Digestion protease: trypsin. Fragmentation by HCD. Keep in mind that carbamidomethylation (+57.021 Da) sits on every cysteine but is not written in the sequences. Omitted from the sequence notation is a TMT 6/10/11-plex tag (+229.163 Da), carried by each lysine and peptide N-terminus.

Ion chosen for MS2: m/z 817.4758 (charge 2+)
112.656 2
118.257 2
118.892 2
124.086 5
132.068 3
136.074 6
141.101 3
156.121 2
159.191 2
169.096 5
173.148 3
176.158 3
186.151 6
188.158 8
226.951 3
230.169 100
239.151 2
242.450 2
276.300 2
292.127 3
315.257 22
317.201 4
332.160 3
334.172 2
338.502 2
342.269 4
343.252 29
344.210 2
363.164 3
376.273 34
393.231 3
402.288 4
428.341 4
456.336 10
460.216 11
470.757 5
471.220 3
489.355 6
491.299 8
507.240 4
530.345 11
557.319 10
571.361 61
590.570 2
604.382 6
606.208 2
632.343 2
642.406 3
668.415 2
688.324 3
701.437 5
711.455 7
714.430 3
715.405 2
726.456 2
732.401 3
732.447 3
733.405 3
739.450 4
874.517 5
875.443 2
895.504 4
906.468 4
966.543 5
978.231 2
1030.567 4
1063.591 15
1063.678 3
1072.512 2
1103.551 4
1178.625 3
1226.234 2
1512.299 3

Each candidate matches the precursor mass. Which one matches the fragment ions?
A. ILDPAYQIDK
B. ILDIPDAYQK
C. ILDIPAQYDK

Candidate A. A count of matched b and y ions gives 14 for A, 6 for B and 7 for C.

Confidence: 0.99
Peak identities: 136.074 [Imm-Y] | 141.101 [internal PA-CO] | 169.096 [internal PA] | 230.169 [tag ion] | 292.127 [internal YQ] | 315.257 [a1] | 332.160 [internal PAY] | 343.252 [b1] | 363.164 [internal AYQ] | 376.273 [y1] | 428.341 [a2] | 456.336 [b2] | 460.216 [internal PAYQ] | 491.299 [y2] | 571.361 [b3] | 604.382 [y3] | 668.415 [b4] | 688.324 [internal PAYQID] | 711.455 [a5] | 714.430 [y4-H2O] | 732.447 [y4] | 739.450 [b5] | 895.504 [y5] | 966.543 [y6] | 1030.567 [b7] | 1063.591 [y7] | 1178.625 [y8]